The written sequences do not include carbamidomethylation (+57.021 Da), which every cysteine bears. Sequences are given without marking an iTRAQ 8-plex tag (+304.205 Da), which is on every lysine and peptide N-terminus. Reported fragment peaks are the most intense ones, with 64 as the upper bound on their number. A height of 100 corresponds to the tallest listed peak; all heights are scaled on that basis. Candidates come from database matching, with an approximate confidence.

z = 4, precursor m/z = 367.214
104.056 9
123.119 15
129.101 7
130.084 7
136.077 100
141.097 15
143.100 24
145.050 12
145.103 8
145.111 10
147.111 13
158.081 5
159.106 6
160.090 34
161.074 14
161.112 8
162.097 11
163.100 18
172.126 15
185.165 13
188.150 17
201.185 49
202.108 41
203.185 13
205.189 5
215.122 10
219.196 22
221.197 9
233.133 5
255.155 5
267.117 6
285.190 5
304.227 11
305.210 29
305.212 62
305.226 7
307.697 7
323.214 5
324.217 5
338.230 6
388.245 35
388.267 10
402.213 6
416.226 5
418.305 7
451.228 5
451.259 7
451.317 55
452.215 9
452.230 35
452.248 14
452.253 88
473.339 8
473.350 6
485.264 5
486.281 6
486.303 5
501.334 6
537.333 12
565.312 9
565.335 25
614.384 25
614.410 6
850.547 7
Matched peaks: y1 (451.32), y2 (614.38), y2 2+ (307.70), y5 2+ (451.26), b1 (452.25), b2 (565.34), b2-CH4SO (501.33), a2 (537.33), Imm-Y (136.08), whole tag (305.21)
Peptide candidates:
* M[+15.9949]LVGMYK (fairly confident, 95%)
Modified residues: oxidation on M1; Theoretical neutral mass: 1464.8294 Da; Bonds covered: 4 of 6; From protein: Allergenic protein (OJ1116_C08.108, B9FW64); Location: 95-101; Protein's organism: Oryza sativa; Cleavage: one end was not made by the enzyme; Order not fixed by the main ion series: V3-M5

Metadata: organism=Oryza sativa. Protease used: trypsin.